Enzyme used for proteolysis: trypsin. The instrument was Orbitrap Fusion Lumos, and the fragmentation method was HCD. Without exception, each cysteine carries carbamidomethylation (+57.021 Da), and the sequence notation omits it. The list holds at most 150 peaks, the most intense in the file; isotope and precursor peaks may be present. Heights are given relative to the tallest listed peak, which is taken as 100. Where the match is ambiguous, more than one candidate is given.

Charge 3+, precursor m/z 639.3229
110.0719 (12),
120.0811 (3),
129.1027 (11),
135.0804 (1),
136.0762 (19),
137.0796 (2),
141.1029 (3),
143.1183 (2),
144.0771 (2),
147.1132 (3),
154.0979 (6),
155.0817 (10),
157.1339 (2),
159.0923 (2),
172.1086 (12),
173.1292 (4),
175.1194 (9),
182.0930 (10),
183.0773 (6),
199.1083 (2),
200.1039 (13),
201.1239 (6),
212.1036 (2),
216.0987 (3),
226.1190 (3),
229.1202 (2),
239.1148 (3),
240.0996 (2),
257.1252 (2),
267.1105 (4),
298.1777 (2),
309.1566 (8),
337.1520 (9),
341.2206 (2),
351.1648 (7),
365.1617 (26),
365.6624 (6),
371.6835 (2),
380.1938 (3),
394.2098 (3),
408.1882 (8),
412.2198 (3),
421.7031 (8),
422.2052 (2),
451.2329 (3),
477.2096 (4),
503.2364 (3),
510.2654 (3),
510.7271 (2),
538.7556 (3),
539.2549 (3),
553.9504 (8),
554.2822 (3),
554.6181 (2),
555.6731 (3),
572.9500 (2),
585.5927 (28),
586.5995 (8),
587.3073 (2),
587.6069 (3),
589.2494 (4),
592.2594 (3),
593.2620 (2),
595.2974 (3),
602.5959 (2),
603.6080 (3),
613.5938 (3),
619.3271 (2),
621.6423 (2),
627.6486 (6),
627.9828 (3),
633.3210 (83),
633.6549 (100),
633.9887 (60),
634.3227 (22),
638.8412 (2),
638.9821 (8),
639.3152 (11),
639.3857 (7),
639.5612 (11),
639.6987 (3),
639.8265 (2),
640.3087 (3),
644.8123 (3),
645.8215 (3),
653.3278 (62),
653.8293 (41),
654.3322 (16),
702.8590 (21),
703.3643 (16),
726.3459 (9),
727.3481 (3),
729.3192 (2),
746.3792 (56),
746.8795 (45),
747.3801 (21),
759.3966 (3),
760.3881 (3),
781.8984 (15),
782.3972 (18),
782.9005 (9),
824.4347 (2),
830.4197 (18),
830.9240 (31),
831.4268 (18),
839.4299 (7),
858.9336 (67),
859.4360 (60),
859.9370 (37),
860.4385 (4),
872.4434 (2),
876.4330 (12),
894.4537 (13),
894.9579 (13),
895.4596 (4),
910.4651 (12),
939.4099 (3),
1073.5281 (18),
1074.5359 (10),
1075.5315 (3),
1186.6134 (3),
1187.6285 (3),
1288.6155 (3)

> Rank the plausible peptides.
* QAGPASVPLRTEEEFER [0.99]

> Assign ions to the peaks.
633.6549 p-H2O+++ M+1, 633.3210 p-H2O+++, 858.9336 y15++, 653.3278 y10++, 859.4360 y15++ M+1, 633.9887 p-H2O+++ M+2, 746.3792 y12++, 746.8795 y12++ M+1, 653.8293 y10++ M+1, 859.9370 y15++ M+2, 830.9240 y14++ M+1, 634.3227 p-H2O+++ M+3, 702.8590 y11++, 747.3801 y12++ M+2, 831.4268 y14++ M+2, 830.4197 y14++, 782.3972 y13++ M+1, 654.3322 y10++ M+2, 703.3643 y11++ M+1, 781.8984 y13++, 200.1039 b2, 894.4537 y16++, 894.9579 y16++ M+1, 172.1086 a2, 182.0930 b2-H2O, 155.0817 internal GP, 337.1520 b4-NH3, 782.9005 y13++ M+2, 175.1194 y1, 553.9504 y14+++, 408.1882 b5-NH3, 183.0773 b2-NH3, 860.4385 y15++ M+3, 895.4596 y16++ M+2, 644.8123 y10-NH3++, 239.1148 b3-H2O, 226.1190 y3++, 539.2549 y8-H2O++, 451.2329 y3, 939.4099 y7, 554.2822 y14+++ M+1, 120.0811 Imm-F, 1288.6155 y10-NH3, 257.1252 b3, 554.6181 y14+++ M+2, 240.0996 b3-NH3